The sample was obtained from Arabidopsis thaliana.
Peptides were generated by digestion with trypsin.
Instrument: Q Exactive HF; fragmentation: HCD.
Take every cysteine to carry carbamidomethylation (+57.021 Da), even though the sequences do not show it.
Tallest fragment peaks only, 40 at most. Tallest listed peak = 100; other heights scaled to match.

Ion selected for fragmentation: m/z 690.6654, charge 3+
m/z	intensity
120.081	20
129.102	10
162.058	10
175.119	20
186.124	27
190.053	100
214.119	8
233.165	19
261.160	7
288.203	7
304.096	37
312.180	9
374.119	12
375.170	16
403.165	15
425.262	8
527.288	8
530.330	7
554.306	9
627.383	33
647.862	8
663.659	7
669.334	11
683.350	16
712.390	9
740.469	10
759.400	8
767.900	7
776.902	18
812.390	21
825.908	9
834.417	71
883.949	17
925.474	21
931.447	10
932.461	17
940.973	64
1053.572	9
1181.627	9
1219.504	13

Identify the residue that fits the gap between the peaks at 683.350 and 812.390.
The residue mass of glutamate (E) is 129.043, which matches the gap of 129.040.

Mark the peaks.
175.119  y1
312.180  y2
425.262  y3
554.306  y4
683.350  y5
812.390  y6
925.474  y7
1053.572  y8
527.288  y8++
1181.627  y9
647.862  y10++
776.902  y12++
834.417  y13++
883.949  y14++
940.973  y15++
190.053  b1
304.096  b2
403.165  b3
767.900  y12-H2O++
825.908  y13-NH3++
932.461  y15-NH3++
162.058  a1
375.170  a3
669.334  precursor-CH4SO+++
186.124  NV-CO internal
214.119  NV internal
374.119  DEE internal

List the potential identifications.
1. [Acetyl]-M[Oxidation]NVDEEIQKLEEEIHR: confident

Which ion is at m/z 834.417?
m/z 834.417 is labelled y13++, which refers to the last 13 residues (DEEIQKLEEEIHR), charge 2+.

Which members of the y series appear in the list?
y1, y2, y3, y4, y5, y6, y7, y8, y9, y10, y12, y13, y14 and y15.